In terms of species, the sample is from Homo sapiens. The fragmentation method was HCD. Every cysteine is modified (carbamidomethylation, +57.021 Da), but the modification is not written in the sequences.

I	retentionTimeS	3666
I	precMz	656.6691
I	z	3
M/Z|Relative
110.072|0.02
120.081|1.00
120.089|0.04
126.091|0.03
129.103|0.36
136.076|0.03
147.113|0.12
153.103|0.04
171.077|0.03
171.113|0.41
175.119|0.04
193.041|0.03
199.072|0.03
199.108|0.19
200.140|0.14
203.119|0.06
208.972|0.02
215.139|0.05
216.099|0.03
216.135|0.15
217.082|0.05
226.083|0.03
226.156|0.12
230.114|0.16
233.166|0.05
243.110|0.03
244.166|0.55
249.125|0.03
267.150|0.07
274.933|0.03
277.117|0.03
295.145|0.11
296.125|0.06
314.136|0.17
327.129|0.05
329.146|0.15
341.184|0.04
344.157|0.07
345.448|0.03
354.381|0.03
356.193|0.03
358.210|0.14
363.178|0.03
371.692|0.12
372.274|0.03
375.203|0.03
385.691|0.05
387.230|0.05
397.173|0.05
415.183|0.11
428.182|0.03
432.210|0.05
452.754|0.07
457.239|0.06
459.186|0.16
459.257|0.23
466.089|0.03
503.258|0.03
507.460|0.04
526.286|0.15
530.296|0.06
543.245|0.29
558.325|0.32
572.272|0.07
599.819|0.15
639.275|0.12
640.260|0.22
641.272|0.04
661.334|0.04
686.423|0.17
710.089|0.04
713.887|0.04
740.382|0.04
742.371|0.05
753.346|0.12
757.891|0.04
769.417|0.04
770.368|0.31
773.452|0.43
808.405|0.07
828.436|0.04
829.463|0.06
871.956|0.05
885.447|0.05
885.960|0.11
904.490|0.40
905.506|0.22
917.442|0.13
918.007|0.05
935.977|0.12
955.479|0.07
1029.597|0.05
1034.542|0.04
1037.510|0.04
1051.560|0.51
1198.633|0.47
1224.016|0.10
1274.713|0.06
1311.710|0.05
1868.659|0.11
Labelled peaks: y(1) 147.113; y(2) 244.166; y(3) 358.210; y(4) 459.257; y(5) 558.325; y(6) 686.423; y(7) 773.452; y(7)++ 387.230; y(8) 904.490; y(8)++ 452.754; y(9) 1051.560; y(9)++ 526.286; y(10) 1198.633; y(10)++ 599.819; y(11) 1311.710; y(15)++ 885.447; y(16)++ 935.977; b(2) 199.108; b(3) 314.136; b(4) 415.183; b(5) 543.245; b(7) 770.368; b(8) 917.442; y(1)-H2O 129.103; y(2)-H2O 226.156; y(3)-NH3 341.184; y(9)-NH3 1034.542; b(3)-H2O 296.125; b(4)-H2O 397.173; b(6)-H2O 639.275; b(6)-NH3 640.260; b(7)-NH3 753.346; a(2) 171.113; a(7) 742.371; internal TD-H2O 199.072; internal TN 216.099; internal SK 216.135; internal TD 217.082; internal TQ 230.114; internal QN 243.110; internal FF-CO 267.150; internal FF 295.145; internal TQN 344.157; internal QNI 356.193; internal NIF 375.203; internal TQNI 457.239; internal DTQN 459.186; imm(F) 120.081
Potential peptides: {"PTDTQNIFFMSKVTNPK": 0.99}
Mods: none
Elemental formula: C88H138N22O27S
Calculated monoisotopic mass: 1966.9822 Da
Mass error: +1.6 ppm
Protein: Alpha-1-antichymotrypsin (SERPINA3, P01011)
Protein positions: 405-421
Precursor neutral mass: 1966.985 Da
Residues whose order the peaks leave open: none